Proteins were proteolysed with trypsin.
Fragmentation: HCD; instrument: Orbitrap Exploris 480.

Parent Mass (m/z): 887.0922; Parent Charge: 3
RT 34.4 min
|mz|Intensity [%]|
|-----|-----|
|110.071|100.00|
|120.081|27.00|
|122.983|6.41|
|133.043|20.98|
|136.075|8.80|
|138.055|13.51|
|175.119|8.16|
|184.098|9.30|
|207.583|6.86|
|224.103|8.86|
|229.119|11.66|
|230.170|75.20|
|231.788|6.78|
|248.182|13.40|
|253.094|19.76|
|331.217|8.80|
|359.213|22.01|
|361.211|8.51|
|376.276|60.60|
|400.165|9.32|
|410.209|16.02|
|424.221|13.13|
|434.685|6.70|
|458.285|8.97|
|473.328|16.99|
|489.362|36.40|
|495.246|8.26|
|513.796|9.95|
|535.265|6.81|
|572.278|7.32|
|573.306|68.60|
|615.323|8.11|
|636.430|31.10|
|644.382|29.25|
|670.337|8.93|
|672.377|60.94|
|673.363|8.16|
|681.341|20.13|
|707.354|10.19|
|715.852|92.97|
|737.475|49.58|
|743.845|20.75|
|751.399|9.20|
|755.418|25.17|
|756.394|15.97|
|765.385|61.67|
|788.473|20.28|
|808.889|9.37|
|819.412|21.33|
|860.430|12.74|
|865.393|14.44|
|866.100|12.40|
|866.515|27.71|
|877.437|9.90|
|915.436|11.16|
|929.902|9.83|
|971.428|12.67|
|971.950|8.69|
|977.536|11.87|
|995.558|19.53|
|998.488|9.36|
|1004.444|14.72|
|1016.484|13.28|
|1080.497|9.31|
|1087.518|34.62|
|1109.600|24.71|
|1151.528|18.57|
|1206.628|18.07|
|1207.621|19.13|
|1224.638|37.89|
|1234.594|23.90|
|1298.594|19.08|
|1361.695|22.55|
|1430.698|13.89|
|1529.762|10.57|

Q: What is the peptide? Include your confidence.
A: (+229.16)-EVDVM(+15.99)C(+57.02)TAFHDNEETFLK(+229.16) 90%

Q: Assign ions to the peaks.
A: 110.071 imm(H), 120.081 imm(F), 133.043 imm(C(cam)), 230.170 intact tag, 253.094 internal HD, 331.217 a1, 359.213 b1, 376.276 y1, 458.285 b2, 489.362 y2, 573.306 b3, 636.430 y3, 644.382 a4, 672.377 b4, 681.341 y9^2, 737.475 y4, 755.418 b5-CH4SO, 819.412 b5, 866.515 y5, 977.536 y6-H2O, 995.558 y6, 1080.497 b7, 1109.600 y7, 1151.528 b8, 1206.628 y8-H2O, 1207.621 y8-NH3, 1224.638 y8, 1234.594 b9-CH4SO, 1298.594 b9, 1361.695 y9

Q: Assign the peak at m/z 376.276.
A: m/z 376.276 corresponds to y1, i.e. the last residue (K), charge 1+.

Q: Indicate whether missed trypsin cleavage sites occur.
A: Count: 0.

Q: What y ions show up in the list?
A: y1, y2, y3, y4, y5, y6, y7, y8 and y9.